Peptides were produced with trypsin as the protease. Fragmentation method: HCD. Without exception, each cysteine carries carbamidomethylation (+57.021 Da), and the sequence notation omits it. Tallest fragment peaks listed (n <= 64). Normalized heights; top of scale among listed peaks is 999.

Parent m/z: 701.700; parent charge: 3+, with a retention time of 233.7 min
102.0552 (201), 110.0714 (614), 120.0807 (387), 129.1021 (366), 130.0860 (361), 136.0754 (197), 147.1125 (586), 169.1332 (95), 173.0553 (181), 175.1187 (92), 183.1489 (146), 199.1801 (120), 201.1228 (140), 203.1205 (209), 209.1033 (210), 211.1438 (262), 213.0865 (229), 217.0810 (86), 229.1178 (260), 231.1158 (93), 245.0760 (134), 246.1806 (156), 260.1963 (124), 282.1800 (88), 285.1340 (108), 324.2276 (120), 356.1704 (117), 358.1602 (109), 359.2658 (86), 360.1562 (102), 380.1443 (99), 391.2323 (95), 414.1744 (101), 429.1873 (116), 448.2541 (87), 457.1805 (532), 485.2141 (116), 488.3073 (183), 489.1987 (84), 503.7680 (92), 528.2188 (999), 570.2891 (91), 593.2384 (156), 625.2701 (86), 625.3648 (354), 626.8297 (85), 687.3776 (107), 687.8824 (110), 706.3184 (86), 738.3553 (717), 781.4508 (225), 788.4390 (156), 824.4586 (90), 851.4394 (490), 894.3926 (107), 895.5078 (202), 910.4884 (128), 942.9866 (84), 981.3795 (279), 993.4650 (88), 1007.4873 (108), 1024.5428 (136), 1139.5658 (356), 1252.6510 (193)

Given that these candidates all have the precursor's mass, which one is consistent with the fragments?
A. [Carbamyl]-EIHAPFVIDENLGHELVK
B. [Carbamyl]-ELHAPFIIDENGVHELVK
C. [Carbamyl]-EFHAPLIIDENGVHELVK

The answer is C. Matched b and y ions by option: 7 for A, 17 for B and 20 for C.

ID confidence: 99%
Fragment matches: {"528.2188": "b4", "738.3553": "b6", "110.0714": "immonium H", "147.1125": "y1", "457.1805": "b3", "851.4394": "b7", "120.0807": "immonium F", "129.1021": "y1-H2O", "130.0860": "y1-NH3", "1139.5658": "y10", "625.3648": "y5", "211.1438": "internal PL", "229.1178": "internal ID", "781.4508": "y7", "209.1033": "internal HA", "102.0552": "immonium E", "1252.6510": "y11", "488.3073": "y4", "173.0553": "b1", "246.1806": "y2", "788.4390": "y14^2+", "183.1489": "internal PL-CO", "201.1228": "internal ID-CO", "1024.5428": "y9", "245.0760": "internal DE", "324.2276": "internal PLI", "356.1704": "internal FHA", "429.1873": "a3", "358.1602": "internal IDE", "285.1340": "internal FH", "391.2323": "y7^2+", "503.7680": "y9-H2O^2+", "570.2891": "y10^2+", "282.1800": "internal APL", "448.2541": "y8^2+", "359.2658": "y3", "217.0810": "internal DE-CO", "625.2701": "b5", "626.8297": "y11^2+"}